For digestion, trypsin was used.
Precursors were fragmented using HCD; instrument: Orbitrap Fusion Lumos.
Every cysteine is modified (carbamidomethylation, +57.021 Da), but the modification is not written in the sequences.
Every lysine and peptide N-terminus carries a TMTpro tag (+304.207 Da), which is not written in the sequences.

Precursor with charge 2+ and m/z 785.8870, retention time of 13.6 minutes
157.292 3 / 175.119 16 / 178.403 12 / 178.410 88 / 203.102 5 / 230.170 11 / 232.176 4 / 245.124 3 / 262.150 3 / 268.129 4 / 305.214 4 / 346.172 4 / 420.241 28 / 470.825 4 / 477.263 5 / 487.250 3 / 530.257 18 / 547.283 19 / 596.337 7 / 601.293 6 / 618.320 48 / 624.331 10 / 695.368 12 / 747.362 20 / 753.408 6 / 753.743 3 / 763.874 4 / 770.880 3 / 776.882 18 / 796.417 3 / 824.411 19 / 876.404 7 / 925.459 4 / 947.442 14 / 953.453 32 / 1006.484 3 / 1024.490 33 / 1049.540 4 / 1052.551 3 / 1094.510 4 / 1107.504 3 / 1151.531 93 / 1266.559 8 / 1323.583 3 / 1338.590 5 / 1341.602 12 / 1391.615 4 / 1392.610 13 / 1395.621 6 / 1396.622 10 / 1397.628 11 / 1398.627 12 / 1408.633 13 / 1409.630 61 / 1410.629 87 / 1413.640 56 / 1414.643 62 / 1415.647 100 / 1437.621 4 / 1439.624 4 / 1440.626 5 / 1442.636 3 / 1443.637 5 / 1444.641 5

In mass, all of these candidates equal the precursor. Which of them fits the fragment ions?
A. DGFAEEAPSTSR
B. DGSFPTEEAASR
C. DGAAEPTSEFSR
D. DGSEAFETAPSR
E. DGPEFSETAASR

A
In terms of matched b and y ions, the counts are 16 for A, 6 for B, 6 for C, 6 for D and 6 for E.

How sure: secure, 99%
Assigned peaks:
- 175.119: y1
- 245.124: y2-NH3
- 262.150: y2
- 305.214: tag ion
- 346.172: y3-NH3
- 420.241: b1
- 477.263: b2
- 530.257: y5-NH3
- 547.283: y5
- 596.337: a3
- 601.293: y6-NH3
- 618.320: y6
- 624.331: b3
- 695.368: b4
- 747.362: y7
- 776.882: precursor-H2O^2
- 796.417: a5
- 824.411: b5
- 876.404: y8
- 925.459: a6
- 947.442: y9
- 953.453: b6
- 1006.484: b7-H2O
- 1024.490: b7
- 1094.510: y10
- 1151.531: y11